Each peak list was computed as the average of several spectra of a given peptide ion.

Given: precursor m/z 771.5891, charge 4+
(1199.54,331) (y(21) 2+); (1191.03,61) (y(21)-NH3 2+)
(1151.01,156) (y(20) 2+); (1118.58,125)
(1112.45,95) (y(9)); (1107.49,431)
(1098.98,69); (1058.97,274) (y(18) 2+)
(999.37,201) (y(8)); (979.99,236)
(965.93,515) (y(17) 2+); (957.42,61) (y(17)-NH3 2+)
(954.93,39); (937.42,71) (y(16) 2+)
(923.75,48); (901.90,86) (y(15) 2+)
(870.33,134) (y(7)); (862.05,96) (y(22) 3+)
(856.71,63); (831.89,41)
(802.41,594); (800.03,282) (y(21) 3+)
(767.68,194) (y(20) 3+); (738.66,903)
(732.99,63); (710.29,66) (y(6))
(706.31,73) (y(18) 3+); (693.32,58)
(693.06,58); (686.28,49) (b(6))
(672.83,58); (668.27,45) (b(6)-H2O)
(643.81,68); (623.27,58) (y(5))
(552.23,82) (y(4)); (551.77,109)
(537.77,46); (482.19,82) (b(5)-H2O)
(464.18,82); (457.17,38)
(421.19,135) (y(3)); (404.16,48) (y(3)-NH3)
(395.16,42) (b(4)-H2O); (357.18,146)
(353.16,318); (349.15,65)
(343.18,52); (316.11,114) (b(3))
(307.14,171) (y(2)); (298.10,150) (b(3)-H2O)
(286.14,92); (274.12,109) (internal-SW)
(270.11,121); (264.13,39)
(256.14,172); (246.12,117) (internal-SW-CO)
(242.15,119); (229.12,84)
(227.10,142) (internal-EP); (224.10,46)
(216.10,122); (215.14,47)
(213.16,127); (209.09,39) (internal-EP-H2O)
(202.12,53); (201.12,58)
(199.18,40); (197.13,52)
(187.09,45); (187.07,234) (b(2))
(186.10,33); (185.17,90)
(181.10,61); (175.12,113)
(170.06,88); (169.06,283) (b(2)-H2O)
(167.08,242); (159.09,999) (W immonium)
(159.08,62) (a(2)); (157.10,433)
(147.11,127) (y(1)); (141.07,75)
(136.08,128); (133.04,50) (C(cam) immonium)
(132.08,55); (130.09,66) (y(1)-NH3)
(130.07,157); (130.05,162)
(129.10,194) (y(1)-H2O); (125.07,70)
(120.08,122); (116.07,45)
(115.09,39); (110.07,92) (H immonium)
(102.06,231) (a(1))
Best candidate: EGEPSWPSPWGAGRPGWHIEC(cam)SAMNC(cam)K (99%)
Calculated monoisotopic mass: 3082.3273 Da
Backbone bonds with an ion: 18 of 26
Organism: Escherichia coli
Stretches of unproven order: E1-G2, P4-S5, S8-P9, G13-H18

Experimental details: Organism: Escherichia coli. The experiment used HCD for fragmentation.